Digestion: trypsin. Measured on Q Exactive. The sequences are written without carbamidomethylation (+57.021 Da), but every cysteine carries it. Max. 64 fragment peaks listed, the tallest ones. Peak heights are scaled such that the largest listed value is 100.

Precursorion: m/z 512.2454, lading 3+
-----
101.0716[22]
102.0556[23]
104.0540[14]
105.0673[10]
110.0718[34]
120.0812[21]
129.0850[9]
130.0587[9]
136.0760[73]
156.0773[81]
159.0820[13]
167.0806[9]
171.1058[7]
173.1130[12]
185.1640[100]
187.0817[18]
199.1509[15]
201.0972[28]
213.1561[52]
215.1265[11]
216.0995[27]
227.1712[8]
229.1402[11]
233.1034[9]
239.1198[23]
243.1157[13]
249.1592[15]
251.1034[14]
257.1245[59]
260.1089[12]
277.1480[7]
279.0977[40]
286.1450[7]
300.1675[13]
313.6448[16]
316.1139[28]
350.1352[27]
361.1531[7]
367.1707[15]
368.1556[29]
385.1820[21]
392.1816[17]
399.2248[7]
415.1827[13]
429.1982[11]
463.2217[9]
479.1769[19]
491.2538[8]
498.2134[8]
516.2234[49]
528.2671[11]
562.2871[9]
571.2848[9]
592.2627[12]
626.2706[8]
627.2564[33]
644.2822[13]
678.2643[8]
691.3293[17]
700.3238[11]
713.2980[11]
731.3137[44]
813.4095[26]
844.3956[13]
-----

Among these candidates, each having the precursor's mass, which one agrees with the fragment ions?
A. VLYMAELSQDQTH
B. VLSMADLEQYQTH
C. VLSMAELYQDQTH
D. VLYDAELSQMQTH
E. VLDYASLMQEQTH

The peptide is VLYDAELSQMQTH (D). b and y ions matched: 4 for A, 4 for B, 4 for C, 10 for D and 6 for E.

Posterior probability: 0.99
Marked peaks: 156.08 [y1 +H]; 257.12 [y2 +T]; 385.18 [y3 +Q]; 516.22 [y4 +M]; 644.28 [y5 +Q]; 731.31 [y6 +S]; 844.40 [y7 +L]; 491.25 [b4]; 562.29 [b5 +A]; 691.33 [b6 +E]; 367.17 [y3-H2O]; 368.16 [y3-NH3]; 498.21 [y4-H2O]; 626.27 [y5-H2O]; 627.26 [y5-NH3]; 713.30 [y6-H2O]; 185.16 [a2]; 216.10 [SQ internal]; 251.10 [YD-CO internal]; 279.10 [YD internal]; 316.11 [DAE internal]; 350.14 [YDA internal]; 361.15 [MQT internal]; 392.18 [LYD internal]; 429.20 [DAEL internal]; 463.22 [LYDA internal]; 479.18 [YDAE internal]; 101.07 [Q immonium]; 102.06 [E immonium]; 104.05 [M immonium]; 110.07 [H immonium]; 136.08 [Y immonium]